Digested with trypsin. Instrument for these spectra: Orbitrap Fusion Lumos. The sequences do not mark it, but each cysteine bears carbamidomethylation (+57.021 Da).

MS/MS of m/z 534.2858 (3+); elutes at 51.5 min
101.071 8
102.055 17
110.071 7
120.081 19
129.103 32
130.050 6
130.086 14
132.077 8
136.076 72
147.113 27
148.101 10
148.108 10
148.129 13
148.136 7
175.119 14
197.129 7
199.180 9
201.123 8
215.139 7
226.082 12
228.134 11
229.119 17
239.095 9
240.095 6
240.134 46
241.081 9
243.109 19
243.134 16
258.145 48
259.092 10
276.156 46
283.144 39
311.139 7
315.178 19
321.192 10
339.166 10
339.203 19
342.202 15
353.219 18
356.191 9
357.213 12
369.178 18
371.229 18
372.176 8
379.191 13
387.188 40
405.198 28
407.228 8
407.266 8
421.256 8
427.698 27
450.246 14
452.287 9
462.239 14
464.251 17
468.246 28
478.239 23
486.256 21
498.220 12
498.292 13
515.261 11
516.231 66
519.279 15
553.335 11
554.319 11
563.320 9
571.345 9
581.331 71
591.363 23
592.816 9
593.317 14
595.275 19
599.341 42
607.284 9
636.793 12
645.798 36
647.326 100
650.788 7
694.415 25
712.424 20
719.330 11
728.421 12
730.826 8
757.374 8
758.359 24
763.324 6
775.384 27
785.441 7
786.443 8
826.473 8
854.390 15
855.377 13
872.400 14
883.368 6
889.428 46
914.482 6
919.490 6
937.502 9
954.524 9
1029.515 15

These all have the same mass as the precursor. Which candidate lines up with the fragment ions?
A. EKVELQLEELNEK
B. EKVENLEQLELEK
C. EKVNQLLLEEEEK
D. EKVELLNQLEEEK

Answer: D

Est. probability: 0.99
Assignments: 101.071 is immonium Q, 102.055 is a1, 129.103 is y1-H2O, 130.086 is y1-NH3, 147.113 is y1, 201.123 is internal VE-CO, 215.139 is internal EL-CO, 228.134 is internal LN, 229.119 is internal VE, 240.134 is b2-H2O, 241.081 is internal EE-H2O, 243.109 is internal NQ, 243.134 is internal EL, 258.145 is b2, 259.092 is internal EE, 276.156 is y2, 339.203 is b3-H2O, 342.202 is internal VEL, 356.191 is internal LNQ, 357.213 is b3, 372.176 is internal LEE, 379.191 is y6-H2O(2+), 387.188 is y3-H2O, 405.198 is y3, 468.246 is b4-H2O, 486.256 is b4, 516.231 is y4-H2O, 571.345 is a5, 581.331 is b5-H2O, 599.341 is b5, 647.326 is y5, 694.415 is b6-H2O, 712.424 is b6, 757.374 is y6-H2O, 758.359 is y6-NH3, 775.384 is y6, 826.473 is b7, 872.400 is y7-NH3, 889.428 is y7, 937.502 is b8-NH3, 954.524 is b8